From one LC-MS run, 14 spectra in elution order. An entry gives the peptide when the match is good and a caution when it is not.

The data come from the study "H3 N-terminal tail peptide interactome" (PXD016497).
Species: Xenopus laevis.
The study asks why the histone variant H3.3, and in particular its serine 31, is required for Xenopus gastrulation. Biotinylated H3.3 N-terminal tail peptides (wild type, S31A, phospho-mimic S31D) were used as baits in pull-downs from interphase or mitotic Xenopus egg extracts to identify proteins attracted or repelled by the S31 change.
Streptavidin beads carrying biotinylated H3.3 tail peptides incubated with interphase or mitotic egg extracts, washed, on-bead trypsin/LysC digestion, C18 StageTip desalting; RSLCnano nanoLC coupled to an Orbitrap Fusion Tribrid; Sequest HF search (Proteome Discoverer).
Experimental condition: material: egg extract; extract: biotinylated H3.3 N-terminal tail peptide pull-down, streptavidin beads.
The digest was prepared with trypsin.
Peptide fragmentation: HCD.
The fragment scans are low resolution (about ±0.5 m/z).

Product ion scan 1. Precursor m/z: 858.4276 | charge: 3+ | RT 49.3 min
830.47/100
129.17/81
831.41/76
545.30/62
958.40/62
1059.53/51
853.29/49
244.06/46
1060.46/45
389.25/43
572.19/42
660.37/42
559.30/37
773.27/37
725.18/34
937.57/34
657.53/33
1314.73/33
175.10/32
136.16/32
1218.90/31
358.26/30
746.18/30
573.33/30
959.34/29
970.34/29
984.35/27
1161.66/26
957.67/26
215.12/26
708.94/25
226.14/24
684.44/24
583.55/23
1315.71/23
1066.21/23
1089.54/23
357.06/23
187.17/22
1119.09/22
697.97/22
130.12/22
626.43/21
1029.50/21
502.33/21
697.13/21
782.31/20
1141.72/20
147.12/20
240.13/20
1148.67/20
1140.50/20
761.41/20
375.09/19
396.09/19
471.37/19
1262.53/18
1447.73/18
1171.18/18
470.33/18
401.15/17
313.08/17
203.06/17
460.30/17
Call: VDKGTAPLAGTDGETTTQGLDGLAER
ID confidence: 0.99
Runners-up: none
Fragment matches:
m/z 175.10: y1
m/z 187.17: a2
m/z 215.12: b2
m/z 375.09: y3
m/z 470.33: y4-H2O
m/z 545.30: y5
m/z 572.19: b6
m/z 583.55: b13-H2O++
m/z 660.37: y6
m/z 773.27: y7
m/z 782.31: b8 or y15++
m/z 830.47: y8
m/z 853.29: b9
m/z 957.67: b20++
m/z 958.40: y9
m/z 959.34: y9 isotope
m/z 1059.53: y10
m/z 1171.18: y24-H2O++
m/z 1447.73: y14

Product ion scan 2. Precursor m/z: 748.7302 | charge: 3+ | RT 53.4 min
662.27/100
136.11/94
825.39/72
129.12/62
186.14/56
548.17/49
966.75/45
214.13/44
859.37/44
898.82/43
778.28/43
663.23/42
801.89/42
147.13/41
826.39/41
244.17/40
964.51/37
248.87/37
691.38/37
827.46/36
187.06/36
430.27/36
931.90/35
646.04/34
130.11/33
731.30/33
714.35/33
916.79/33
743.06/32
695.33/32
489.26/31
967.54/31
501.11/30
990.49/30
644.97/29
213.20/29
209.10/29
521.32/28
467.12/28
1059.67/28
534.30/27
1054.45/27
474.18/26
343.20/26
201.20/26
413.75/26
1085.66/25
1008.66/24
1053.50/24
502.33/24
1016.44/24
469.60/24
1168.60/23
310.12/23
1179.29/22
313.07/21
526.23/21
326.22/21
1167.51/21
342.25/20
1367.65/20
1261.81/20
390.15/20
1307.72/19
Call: NVVHQLSVSLNDLYNGTSRK
ID confidence: 0.99
Runners-up: none
Fragment matches:
m/z 129.12: y1-H2O
m/z 136.11: immonium Y
m/z 147.13: y1
m/z 186.14: a2
m/z 214.13: b2
m/z 313.07: b3
m/z 548.17: y5
m/z 644.97: b12-H2O++ or y17+++
m/z 662.27: y6
m/z 663.23: y6 isotope
m/z 691.38: b6
m/z 743.06: precursor-H2O+++
m/z 778.28: b7
m/z 825.39: y7
m/z 826.39: y7 isotope
m/z 964.51: b9
m/z 966.75: y17++
m/z 1016.44: y18++
m/z 1053.50: y9
m/z 1059.67: b10-H2O
m/z 1167.51: y10
m/z 1367.65: y12

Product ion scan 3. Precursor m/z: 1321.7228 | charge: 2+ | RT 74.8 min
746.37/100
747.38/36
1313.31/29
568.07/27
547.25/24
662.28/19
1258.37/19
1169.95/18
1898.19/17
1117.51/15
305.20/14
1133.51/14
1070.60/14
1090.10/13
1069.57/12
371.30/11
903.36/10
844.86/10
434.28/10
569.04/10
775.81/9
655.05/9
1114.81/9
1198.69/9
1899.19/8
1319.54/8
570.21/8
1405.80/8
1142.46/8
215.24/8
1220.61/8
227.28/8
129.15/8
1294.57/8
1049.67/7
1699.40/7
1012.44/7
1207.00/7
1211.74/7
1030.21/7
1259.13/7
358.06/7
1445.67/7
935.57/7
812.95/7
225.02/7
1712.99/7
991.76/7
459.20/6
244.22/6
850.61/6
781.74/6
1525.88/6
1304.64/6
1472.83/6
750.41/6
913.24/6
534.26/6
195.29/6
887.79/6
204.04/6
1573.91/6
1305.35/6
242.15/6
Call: TIRYPDPLIKVNDTIQIDLETGK
ID confidence: 0.99
Runners-up: none
Fragment matches:
m/z 129.15: y1-H2O
m/z 204.04: y2
m/z 215.24: b2
m/z 305.20: y3
m/z 371.30: b3
m/z 434.28: y4
m/z 534.26: b4
m/z 547.25: y5
m/z 662.28: y6
m/z 746.37: b6
m/z 747.38: b6 isotope
m/z 903.36: y8
m/z 1069.57: b9
m/z 1117.51: y10
m/z 1169.95: b20++ or a10
m/z 1445.67: y13
m/z 1525.88: b13
m/z 1573.91: y14

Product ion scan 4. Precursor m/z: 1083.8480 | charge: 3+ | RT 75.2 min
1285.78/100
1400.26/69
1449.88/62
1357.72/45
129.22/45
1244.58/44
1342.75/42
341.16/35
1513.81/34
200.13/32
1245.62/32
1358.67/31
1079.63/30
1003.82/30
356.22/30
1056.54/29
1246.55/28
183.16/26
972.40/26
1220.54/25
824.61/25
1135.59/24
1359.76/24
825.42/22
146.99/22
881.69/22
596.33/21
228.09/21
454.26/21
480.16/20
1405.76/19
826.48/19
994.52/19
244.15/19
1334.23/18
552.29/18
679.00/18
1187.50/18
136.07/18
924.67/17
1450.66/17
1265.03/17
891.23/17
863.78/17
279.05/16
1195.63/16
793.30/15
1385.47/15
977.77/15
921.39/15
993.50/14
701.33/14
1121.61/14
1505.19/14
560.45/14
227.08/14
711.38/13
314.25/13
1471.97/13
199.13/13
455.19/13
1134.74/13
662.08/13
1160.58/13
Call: MM(ox)VDKDGQVTVTNDGATILGMMDVDHQIAK
ID confidence: 0.60
Runners-up: M(ox)MVDKDGQVTVTNDGATILGMMDVDHQIAK (confidence 0.25)
These differ only in where the modification sits.
Fragment matches under the best match:
m/z 129.22: y1-H2O
m/z 146.99: y1
m/z 200.13: y2-H2O
m/z 279.05: b2
m/z 314.25: y3-NH3
m/z 356.22: y6++
m/z 596.33: y5
m/z 711.38: y6
m/z 793.30: b7
m/z 921.39: b8
m/z 994.52: b19-H2O++
m/z 1003.82: b19++
m/z 1056.54: y9
m/z 1121.61: b10
m/z 1187.50: y10
m/z 1220.54: b11 or b23++
m/z 1244.58: y11
m/z 1245.62: y11 isotope
m/z 1357.72: y12
m/z 1358.67: y12 isotope

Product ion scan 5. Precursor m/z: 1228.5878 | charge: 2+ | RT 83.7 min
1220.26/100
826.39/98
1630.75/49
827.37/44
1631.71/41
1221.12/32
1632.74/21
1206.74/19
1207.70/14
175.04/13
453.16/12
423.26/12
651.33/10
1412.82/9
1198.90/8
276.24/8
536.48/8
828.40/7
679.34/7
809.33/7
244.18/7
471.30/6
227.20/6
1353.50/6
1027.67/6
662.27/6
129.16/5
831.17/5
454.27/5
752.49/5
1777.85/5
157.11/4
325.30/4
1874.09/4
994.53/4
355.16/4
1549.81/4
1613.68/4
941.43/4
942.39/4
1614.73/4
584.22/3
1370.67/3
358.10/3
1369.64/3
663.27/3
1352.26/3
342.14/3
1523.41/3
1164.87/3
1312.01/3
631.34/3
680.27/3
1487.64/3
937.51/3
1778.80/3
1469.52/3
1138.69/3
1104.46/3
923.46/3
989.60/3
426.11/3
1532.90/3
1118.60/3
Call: RFQAQSLGTTYVYDFPEMFR
ID confidence: 0.99
Runners-up: none
Fragment matches:
m/z 129.16: a1
m/z 157.11: y1-H2O
m/z 175.04: y1
m/z 276.24: a2
m/z 453.16: y3
m/z 631.34: b5
m/z 662.27: y5-NH3
m/z 679.34: y5
m/z 680.27: y5 isotope
m/z 809.33: y6-NH3
m/z 826.39: y6
m/z 827.37: y6 isotope
m/z 923.46: y7-H2O
m/z 941.43: y7
m/z 989.60: b9
m/z 1104.46: y8
m/z 1487.64: a13
m/z 1613.68: b14-NH3
m/z 1614.73: b14-NH3 isotope
m/z 1630.75: b14
m/z 1631.71: b14 isotope
m/z 1777.85: b15
m/z 1778.80: b15 isotope

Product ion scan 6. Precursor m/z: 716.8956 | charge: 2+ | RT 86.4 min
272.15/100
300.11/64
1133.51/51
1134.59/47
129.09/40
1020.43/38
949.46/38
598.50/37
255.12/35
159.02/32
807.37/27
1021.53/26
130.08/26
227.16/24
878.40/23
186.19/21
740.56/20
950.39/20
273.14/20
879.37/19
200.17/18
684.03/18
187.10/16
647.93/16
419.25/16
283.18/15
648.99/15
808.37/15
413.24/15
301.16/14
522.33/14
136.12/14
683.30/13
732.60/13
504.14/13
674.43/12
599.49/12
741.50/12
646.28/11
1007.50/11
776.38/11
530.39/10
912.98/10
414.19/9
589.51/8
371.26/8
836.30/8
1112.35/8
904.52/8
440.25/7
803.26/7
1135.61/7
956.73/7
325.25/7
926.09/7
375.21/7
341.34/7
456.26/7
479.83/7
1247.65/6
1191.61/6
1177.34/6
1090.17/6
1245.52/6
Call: WLLAAAGVEFVEK
ID confidence: 0.99
Runners-up: none
Fragment matches:
m/z 129.09: y1-H2O
m/z 272.15: a2
m/z 300.11: b2
m/z 375.21: y3
m/z 413.24: b3
m/z 456.26: a4
m/z 504.14: y4-H2O
m/z 522.33: y4
m/z 683.30: b7
m/z 807.37: y7
m/z 808.37: y7 isotope
m/z 878.40: y8
m/z 949.46: y9
m/z 950.39: y9 isotope
m/z 1020.43: y10
m/z 1021.53: y10 isotope
m/z 1133.51: y11
m/z 1134.59: y11 isotope

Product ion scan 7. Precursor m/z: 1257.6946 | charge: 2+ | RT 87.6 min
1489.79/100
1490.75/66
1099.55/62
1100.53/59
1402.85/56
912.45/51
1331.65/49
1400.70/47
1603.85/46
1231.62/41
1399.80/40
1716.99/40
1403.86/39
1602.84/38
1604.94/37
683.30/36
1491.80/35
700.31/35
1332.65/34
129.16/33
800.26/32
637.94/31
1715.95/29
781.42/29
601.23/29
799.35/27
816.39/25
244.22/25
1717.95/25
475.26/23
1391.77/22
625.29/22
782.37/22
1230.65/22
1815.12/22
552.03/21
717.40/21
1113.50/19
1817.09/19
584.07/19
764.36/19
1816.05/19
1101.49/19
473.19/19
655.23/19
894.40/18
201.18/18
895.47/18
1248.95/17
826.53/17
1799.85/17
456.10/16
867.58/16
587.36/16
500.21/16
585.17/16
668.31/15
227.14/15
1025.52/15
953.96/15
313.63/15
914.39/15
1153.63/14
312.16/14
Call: LSSNAQVVLLSATMPADVLEVTKK
ID confidence: 0.99
Runners-up: none
Fragment matches:
m/z 201.18: b2
m/z 456.10: b5-NH3
m/z 473.19: b5
m/z 475.26: y4
m/z 584.07: b6-NH3
m/z 587.36: y5-NH3
m/z 601.23: b6
m/z 683.30: b7-NH3
m/z 700.31: b7
m/z 717.40: y6
m/z 781.42: b8-H2O
m/z 799.35: b8
m/z 816.39: y7
m/z 894.40: b9-H2O
m/z 912.45: b9
m/z 914.39: y8-NH3
m/z 1025.52: b10
m/z 1099.55: y10
m/z 1230.65: y11
m/z 1248.95: precursor-H2O++
m/z 1331.65: y12
m/z 1332.65: y12 isotope
m/z 1402.85: y13
m/z 1403.86: y13 isotope
m/z 1489.79: y14
m/z 1490.75: y14 isotope
m/z 1602.84: y15
m/z 1603.85: y15 isotope
m/z 1715.95: y16
m/z 1815.12: y17
m/z 1816.05: y17 isotope

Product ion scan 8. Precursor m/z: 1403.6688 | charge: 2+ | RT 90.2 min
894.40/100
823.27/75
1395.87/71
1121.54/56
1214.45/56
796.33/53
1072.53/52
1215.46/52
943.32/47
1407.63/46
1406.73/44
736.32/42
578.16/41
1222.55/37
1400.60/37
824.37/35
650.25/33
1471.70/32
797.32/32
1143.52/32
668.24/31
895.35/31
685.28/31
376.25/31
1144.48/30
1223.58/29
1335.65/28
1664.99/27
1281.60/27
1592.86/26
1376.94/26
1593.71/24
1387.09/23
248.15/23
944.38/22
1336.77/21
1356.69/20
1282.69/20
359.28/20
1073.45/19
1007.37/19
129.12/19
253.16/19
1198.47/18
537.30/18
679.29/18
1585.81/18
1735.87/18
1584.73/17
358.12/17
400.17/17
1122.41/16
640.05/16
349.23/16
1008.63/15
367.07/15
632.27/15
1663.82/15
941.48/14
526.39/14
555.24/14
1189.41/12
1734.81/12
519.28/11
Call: HDNSTLQFEAAWALTNIASGTSDQTK
ID confidence: 0.99
Runners-up: none
Fragment matches:
m/z 129.12: y1-H2O
m/z 248.15: y2
m/z 253.16: b2
m/z 349.23: b3-H2O
m/z 358.12: y3-H2O
m/z 367.07: b3
m/z 376.25: y3
m/z 537.30: b5-H2O
m/z 555.24: b5
m/z 578.16: y5
m/z 650.25: b6-H2O
m/z 668.24: b6
m/z 679.29: y6
m/z 736.32: y7
m/z 796.33: b7
m/z 797.32: b7 isotope
m/z 823.27: y8
m/z 824.37: y8 isotope
m/z 894.40: y9
m/z 895.35: y9 isotope
m/z 943.32: b8
m/z 944.38: b8 isotope
m/z 1007.37: y10
m/z 1072.53: b9
m/z 1073.45: b9 isotope
m/z 1121.54: y11
m/z 1122.41: y11 isotope
m/z 1143.52: b10
m/z 1214.45: b11
m/z 1215.46: b11 isotope
m/z 1222.55: y12
m/z 1223.58: y12 isotope
m/z 1335.65: y13
m/z 1336.77: y13 isotope
m/z 1400.60: b12
m/z 1406.73: y14
m/z 1407.63: y14 isotope
m/z 1471.70: b13
m/z 1584.73: b14
m/z 1585.81: b14 isotope
m/z 1592.86: y15
m/z 1593.71: y15 isotope
m/z 1663.82: y16
m/z 1734.81: y17

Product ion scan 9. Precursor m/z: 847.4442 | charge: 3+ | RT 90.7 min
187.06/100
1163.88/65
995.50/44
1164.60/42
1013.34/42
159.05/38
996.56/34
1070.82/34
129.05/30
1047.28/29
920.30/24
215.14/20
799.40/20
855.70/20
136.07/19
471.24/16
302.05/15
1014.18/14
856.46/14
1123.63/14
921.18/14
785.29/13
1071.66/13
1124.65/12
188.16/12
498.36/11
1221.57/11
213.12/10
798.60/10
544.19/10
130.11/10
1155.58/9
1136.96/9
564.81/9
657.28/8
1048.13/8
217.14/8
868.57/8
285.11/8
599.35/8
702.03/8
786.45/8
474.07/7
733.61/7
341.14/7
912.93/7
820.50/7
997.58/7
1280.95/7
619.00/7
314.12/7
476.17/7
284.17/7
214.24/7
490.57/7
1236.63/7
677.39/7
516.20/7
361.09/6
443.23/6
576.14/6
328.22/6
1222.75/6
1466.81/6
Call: TIWDWELMNDIKPIWQRPAK
ID confidence: 0.99
Runners-up: none
Fragment matches:
m/z 129.05: y1-H2O
m/z 159.05: immonium W
m/z 187.06: a2
m/z 215.14: b2
m/z 471.24: y4
m/z 498.36: y8++
m/z 516.20: b4
m/z 599.35: y5
m/z 619.00: y10++
m/z 733.61: y12++
m/z 785.29: y6
m/z 786.45: y6 isotope
m/z 799.40: y13++
m/z 855.70: y14++
m/z 920.30: y15++
m/z 995.50: y8
m/z 996.56: y8 isotope
m/z 1013.34: y16++
m/z 1070.82: y17++
m/z 1123.63: y9
m/z 1124.65: y9 isotope
m/z 1163.88: y18++
m/z 1236.63: y10

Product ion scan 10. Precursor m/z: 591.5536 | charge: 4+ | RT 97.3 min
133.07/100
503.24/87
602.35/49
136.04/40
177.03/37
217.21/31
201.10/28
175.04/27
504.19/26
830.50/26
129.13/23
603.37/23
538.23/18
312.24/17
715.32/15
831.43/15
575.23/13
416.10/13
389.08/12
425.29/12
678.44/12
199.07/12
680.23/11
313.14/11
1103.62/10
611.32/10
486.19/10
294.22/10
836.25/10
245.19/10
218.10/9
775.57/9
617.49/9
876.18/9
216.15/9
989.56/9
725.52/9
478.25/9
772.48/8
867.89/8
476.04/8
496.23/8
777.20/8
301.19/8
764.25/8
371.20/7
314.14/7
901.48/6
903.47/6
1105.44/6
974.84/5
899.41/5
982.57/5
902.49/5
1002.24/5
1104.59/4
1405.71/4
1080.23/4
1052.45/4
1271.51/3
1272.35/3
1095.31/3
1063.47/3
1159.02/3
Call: MLPTIIADNAGYDSADLVSQLR
ID confidence: 0.90
Runners-up: none
Fragment matches:
m/z 136.04: immonium Y
m/z 175.04: y1
m/z 217.21: a2
m/z 245.19: b2
m/z 416.10: y3
m/z 425.29: b4-H2O
m/z 486.19: y4-NH3
m/z 503.24: y4
m/z 504.19: y4 isotope
m/z 538.23: b5-H2O
m/z 602.35: y5
m/z 603.37: y5 isotope
m/z 715.32: y6
m/z 830.50: y7
m/z 831.43: y7 isotope
m/z 901.48: y8
m/z 1095.31: b21++
m/z 1103.62: y10
m/z 1104.59: y10 isotope

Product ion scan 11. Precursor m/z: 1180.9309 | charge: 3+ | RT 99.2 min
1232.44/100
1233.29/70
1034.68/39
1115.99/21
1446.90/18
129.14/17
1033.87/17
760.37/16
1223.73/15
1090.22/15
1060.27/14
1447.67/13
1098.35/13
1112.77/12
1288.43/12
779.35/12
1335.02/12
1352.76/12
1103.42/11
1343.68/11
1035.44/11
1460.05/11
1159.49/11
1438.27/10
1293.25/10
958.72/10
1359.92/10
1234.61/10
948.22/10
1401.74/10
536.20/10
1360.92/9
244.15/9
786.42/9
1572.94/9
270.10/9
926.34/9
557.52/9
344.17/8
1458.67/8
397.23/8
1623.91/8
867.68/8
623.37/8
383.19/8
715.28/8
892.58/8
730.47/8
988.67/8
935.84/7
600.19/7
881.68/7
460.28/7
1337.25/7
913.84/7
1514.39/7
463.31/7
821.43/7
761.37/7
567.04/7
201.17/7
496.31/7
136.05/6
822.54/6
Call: ITFTGEGDQEPGLEPGDIIIVLDQKDHSLFTR
ID confidence: 0.90
Runners-up: none
Fragment matches:
m/z 344.17: b3-H2O
m/z 463.31: b4
m/z 536.20: y4
m/z 623.37: y5
m/z 760.37: y6
m/z 761.37: y6 isotope
m/z 786.42: y13++ or b15++
m/z 821.43: b8
m/z 948.22: y16-H2O++
m/z 1098.35: y19++
m/z 1232.44: b12 or y22++
m/z 1359.92: y11
m/z 1446.90: y26++
m/z 1458.67: y12
m/z 1460.05: b27++

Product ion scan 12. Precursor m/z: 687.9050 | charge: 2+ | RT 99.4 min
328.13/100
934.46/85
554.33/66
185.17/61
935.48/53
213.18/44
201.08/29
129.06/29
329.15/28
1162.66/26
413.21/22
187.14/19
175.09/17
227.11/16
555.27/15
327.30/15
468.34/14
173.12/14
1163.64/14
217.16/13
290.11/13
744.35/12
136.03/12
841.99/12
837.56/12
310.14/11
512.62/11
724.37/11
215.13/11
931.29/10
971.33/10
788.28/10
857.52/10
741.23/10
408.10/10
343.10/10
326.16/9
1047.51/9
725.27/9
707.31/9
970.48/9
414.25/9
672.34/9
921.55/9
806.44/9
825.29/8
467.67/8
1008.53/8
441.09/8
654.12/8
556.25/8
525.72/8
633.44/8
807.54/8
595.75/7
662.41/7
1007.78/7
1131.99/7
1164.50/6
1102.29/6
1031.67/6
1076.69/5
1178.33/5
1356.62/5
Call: LVDIPLGLPFYK
ID confidence: 0.99
Runners-up: none
Fragment matches:
m/z 129.06: y1-H2O
m/z 136.03: immonium Y
m/z 185.17: a2
m/z 213.18: b2
m/z 310.14: y2 or b3-H2O
m/z 328.13: b3
m/z 413.21: a4
m/z 554.33: y4
m/z 555.27: y4 isotope
m/z 633.44: b6-H2O
m/z 724.37: y6
m/z 837.56: y7
m/z 934.46: y8
m/z 935.48: y8 isotope
m/z 1047.51: y9 or b10-H2O
m/z 1162.66: y10
m/z 1163.64: y10 isotope

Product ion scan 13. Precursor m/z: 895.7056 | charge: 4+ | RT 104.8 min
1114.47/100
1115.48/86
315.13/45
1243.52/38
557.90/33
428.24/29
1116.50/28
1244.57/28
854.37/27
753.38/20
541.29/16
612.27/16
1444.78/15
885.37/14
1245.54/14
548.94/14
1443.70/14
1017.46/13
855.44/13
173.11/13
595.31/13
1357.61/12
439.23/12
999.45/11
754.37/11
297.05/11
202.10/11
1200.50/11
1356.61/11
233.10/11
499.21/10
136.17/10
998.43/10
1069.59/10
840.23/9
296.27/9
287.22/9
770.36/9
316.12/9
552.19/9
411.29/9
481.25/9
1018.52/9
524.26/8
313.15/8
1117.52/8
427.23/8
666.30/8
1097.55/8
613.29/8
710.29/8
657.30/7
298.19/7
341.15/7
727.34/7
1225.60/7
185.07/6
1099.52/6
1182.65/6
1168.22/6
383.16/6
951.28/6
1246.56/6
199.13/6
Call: NSLLLAPMPTASTAQILGNNESIEPYTSNIYTR
ID confidence: 0.99
Runners-up: none
Fragment matches:
m/z 136.17: immonium Y
m/z 185.07: b2-NH3
m/z 202.10: b2
m/z 287.22: a3
m/z 297.05: b3-H2O
m/z 315.13: b3
m/z 428.24: b4
m/z 439.23: y3
m/z 524.26: b5-NH3
m/z 541.29: b5
m/z 552.19: y4
m/z 557.90: y9++
m/z 595.31: b6-NH3
m/z 612.27: b6
m/z 613.29: b6 isotope
m/z 666.30: y5
m/z 753.38: y6
m/z 754.37: y6 isotope
m/z 854.37: y7
m/z 855.44: y7 isotope
m/z 999.45: y8-H2O
m/z 1017.46: y8
m/z 1018.52: y8 isotope
m/z 1114.47: y9
m/z 1115.48: y9 isotope
m/z 1225.60: y10-H2O
m/z 1243.52: y10
m/z 1244.57: y10 isotope
m/z 1356.61: y11
m/z 1443.70: y12
m/z 1444.78: y12 isotope

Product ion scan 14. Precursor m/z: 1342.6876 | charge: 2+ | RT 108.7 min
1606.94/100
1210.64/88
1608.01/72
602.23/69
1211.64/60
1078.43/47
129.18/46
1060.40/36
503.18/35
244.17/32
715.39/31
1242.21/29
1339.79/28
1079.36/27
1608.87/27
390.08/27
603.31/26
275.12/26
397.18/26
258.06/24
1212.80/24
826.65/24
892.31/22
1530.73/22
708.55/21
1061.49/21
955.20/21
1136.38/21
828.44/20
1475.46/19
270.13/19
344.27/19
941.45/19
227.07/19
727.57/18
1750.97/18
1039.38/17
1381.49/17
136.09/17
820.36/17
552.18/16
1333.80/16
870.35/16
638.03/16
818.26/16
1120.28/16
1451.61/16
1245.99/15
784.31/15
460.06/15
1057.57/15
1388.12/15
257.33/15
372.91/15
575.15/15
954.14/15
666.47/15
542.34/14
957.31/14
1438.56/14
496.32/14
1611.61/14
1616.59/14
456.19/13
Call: ITFTGEGDQEPGLEPGDIIIVLDQK
ID confidence: 0.90
Runners-up: none
Fragment matches:
m/z 129.18: y1-H2O
m/z 258.06: y2-NH3
m/z 275.12: y2
m/z 344.27: b3-H2O
m/z 390.08: y3
m/z 503.18: y4
m/z 602.23: y5
m/z 603.31: y5 isotope
m/z 715.39: y6
m/z 828.44: y7
m/z 941.45: y8
m/z 1060.40: b10-H2O
m/z 1078.43: b10
m/z 1079.36: b10 isotope
m/z 1210.64: y11
m/z 1211.64: y11 isotope
m/z 1333.80: precursor-H2O++
m/z 1339.79: y12
m/z 1606.94: y15
m/z 1608.01: y15 isotope
m/z 1611.61: b16-NH3